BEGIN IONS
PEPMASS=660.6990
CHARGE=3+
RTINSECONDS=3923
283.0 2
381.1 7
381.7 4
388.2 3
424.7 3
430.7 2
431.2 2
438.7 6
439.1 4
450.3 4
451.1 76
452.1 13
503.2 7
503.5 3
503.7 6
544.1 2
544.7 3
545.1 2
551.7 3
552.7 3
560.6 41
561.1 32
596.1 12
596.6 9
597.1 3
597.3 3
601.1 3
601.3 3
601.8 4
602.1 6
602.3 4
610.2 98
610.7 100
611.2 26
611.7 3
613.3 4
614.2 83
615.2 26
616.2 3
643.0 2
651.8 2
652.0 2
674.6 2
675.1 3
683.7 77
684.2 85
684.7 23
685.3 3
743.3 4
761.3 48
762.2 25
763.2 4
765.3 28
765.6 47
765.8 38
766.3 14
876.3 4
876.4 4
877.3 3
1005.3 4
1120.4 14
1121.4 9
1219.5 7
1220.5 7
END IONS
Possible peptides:
1) [TMTpro]-TK[Glutaryl]DIEDVFYK[TMTpro] | high
PTMs: a TMTpro tag on the N-terminus, glutarylation on K2 and a TMTpro tag on K10
Elemental formula: C79[13C]14H144N14[15N]4O28
Backbone bonds with an ion: 6 of 9
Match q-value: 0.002
Protein: Serine/arginine-rich splicing factor 1 (SRSF1, Q07955)
Neutral mass: 1979.075 Da
Order not fixed by the main ion series: T1-I4
Identified fragments:
610.7 b7 2+
684.2 b8 2+
614.2 y2
451.1 y1
761.3 y3
765.6 b9 2+
560.6 b6 2+
615.2 y2 isotope
762.2 y3 isotope
1120.4 b6
452.1 y1 isotope
596.1 y2-H2O
1121.4 b6 isotope
503.2 b5 2+
1219.5 b7
381.1 y3 2+
438.7 b4 2+
876.3 b4
1005.3 b5
743.3 y3-H2O
430.7 y4 2+

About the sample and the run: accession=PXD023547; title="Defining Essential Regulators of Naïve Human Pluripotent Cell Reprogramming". This sample is of Homo sapiens origin. Experimental condition: material: pluripotent stem cell chromatin; extract: anti-PCGF3+5 chromatin immunoprecipitation (RIME). The proteins were cleaved with trypsin. Fragmentation by CID; spectra measured on Orbitrap Fusion Lumos. Fragments were measured at unit resolution, so match them within 0.5 m/z.